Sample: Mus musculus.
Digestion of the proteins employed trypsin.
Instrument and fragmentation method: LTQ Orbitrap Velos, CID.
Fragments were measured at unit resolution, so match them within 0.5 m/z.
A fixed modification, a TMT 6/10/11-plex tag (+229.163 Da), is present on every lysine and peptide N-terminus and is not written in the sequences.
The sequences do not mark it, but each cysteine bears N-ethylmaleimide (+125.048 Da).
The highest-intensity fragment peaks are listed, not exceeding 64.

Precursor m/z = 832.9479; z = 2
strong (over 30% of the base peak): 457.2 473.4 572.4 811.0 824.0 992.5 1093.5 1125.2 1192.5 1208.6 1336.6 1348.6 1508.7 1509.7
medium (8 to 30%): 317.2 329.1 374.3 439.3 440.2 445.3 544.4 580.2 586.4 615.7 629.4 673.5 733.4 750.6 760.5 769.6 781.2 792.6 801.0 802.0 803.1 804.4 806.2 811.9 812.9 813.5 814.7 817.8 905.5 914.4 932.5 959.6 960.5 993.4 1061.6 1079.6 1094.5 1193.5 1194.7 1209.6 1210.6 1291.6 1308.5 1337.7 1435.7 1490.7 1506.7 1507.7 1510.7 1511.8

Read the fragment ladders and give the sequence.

The neutral mass calculated from the precursor m/z 832.9479 and charge 2+ is 1663.881 Da.

y series, read from the C-terminus, beginning at water plus a proton (19.018):
y? 329.1: +310.1 = possibly F + Y, or M(+15.99) + Y
y? 457.2: +128.1 = Q
y? 586.4: +129.2 = E
y? 733.4: +147.0 = F
y? 905.5: +172.1 = possibly A + T, or D + G
y? 992.5: +87.0 = S
y? 1093.5: +101.0 = T
y? 1192.5: +99.0 = V
y? 1291.6: +99.1 = V
y? 1348.6: +57.0 = G
From the final y ion to the whole peptide (MH+): 316.3 = S with the terminal +229.16

Reading from the N-terminal end, the b series starts at a proton (1.007):
b1 317.2: +316.2 = S with the terminal +229.16
b2 374.3: +57.1 = G
b3 473.4: +99.1 = V
b4 572.4: +99.0 = V
b5 673.5: +101.1 = T
b6 760.5: +87.0 = S
b8 932.5: +172.0 = possibly A + T, or D + G
b9 1079.6: +147.1 = F
b10 1208.6: +129.0 = E
b11 1336.6: +128.0 = Q
b13 1490.7: +154.1 = possibly G + P
Delta mass, final b ion to full peptide (MH+ minus water): 156.2 = R

The steps fix SGVVTS[172.0 Da]FEQ[154.1 Da]R, where a mass stands for residues that they leave open.

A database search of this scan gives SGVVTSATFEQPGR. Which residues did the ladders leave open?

- AT: calculated 172.085, observed 172.0
- PG: calculated 154.074, observed 154.1
Peptide mass: 1663.873 Da (calculated).

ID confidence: 0.99
Peak annotations: b10 at 1208.6; y11 at 1192.5; y10 at 1093.5; b11 at 1336.6; b3 at 473.4; y9 at 992.5; y4 at 457.2; precursor-H2O++ at 824.0; b4 at 572.4; y13 at 1348.6; a3 at 445.3; b2 at 374.3; y8 at 905.5; b6 at 760.5; b5 at 673.5; y10 iso1 at 1094.5; y4-NH3 at 440.2; b10 iso1 at 1209.6; b8 at 932.5; y4-H2O at 439.3; y3 at 329.1; b9 at 1079.6; y12 at 1291.6; b7-H2O at 813.5; y9 iso1 at 993.4; b9-H2O at 1061.6; a4 at 544.4; b1 at 317.2; b11 iso1 at 1337.7; y11 iso1 at 1193.5; y5 at 586.4; b13 at 1490.7; y6 at 733.4; b8-H2O at 914.4